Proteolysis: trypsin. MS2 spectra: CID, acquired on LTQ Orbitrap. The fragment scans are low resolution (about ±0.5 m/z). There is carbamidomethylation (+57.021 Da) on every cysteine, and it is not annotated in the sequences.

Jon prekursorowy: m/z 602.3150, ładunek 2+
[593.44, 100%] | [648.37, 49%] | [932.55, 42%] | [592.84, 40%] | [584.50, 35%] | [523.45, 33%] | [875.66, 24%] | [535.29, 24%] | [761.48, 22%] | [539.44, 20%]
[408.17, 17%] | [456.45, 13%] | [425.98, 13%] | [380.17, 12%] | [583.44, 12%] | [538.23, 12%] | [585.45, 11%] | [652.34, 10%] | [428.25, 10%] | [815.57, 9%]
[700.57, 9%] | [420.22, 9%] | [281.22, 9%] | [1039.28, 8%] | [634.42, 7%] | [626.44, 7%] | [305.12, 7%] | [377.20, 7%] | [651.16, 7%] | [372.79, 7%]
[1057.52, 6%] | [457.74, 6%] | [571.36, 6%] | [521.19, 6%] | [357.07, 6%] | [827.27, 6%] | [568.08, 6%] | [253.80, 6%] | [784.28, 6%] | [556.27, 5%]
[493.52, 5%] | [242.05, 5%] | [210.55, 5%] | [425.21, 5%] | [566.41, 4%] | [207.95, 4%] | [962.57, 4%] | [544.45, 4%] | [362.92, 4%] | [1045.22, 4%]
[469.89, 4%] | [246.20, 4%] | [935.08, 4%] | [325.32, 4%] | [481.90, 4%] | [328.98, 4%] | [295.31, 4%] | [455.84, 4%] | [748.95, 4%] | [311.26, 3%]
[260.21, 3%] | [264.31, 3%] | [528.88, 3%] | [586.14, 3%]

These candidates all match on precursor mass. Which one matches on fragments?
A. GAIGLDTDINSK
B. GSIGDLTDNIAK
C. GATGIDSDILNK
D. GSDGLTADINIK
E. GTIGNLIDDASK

Result: E, GTIGNLIDDASK.

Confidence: 0.99
Annotation: 305.12: y3 | 420.22: y4 | 535.29: y5 | 648.37: y6 | 761.48: y7 | 875.66: y8 | 932.55: y9 | 523.45: y10++ | 556.27: b6 | 1057.52: b11 | 311.26: b4-H2O | 425.21: b5-H2O | 652.34: b7-NH3 | 593.44: p-H2O++